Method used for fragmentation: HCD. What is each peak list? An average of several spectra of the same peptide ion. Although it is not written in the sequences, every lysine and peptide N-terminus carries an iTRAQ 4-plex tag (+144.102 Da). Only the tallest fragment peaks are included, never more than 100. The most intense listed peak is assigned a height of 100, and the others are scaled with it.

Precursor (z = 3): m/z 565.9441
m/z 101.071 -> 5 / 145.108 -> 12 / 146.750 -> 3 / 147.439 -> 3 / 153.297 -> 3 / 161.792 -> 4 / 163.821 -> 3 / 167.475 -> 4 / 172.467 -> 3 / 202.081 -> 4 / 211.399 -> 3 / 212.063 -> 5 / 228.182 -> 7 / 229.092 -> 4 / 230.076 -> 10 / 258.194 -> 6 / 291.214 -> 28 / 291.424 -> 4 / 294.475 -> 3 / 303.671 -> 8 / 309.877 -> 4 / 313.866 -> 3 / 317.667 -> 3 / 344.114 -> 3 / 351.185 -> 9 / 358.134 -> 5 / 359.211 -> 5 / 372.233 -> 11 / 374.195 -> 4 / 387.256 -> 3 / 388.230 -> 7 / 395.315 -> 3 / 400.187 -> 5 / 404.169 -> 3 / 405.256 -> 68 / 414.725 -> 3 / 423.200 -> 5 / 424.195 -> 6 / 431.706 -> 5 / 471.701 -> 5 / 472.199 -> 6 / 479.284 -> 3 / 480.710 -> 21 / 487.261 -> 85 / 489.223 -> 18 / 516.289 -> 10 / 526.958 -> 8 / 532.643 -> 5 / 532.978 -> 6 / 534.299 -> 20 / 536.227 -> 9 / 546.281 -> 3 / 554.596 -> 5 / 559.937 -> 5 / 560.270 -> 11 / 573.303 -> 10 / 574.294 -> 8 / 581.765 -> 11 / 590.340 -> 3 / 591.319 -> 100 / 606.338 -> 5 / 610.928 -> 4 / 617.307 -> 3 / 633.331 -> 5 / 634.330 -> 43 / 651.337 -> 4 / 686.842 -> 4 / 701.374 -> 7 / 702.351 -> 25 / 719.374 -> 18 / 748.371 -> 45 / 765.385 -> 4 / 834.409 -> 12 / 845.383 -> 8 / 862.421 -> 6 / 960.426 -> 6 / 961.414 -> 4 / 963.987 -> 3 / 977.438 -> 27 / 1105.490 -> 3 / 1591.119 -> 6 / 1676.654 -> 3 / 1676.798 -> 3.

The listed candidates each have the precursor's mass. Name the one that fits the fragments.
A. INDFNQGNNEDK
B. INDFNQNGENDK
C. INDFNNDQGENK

It's C: INDFNNDQGENK. The b and y ions that match come to 6 for A, 6 for B and 14 for C.

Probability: 0.99
Fragment assignments:
101.07: immonium Q
145.11: intact tag
202.08: int ND-CO
229.09: int NN
230.08: int ND
258.19: b1
291.21: y1
344.11: int NND
351.19: y5-H2O^2
358.13: int NDQ
372.23: b2
388.23: y2-NH3
405.26: y2
487.26: b3
516.29: y3-H2O
534.30: y3
559.94: prec-H2O^3
560.27: prec-NH3^3
573.30: y4-H2O
574.29: y4-NH3
591.32: y4
606.34: a4
617.31: b4-NH3
634.33: b4
701.37: y5-H2O
702.35: y5-NH3
719.37: y5
748.37: b5
834.41: y6
845.38: b6-NH3
862.42: b6
960.43: b7-NH3
961.41: b7-NH3 iso1
977.44: b7
1105.49: b8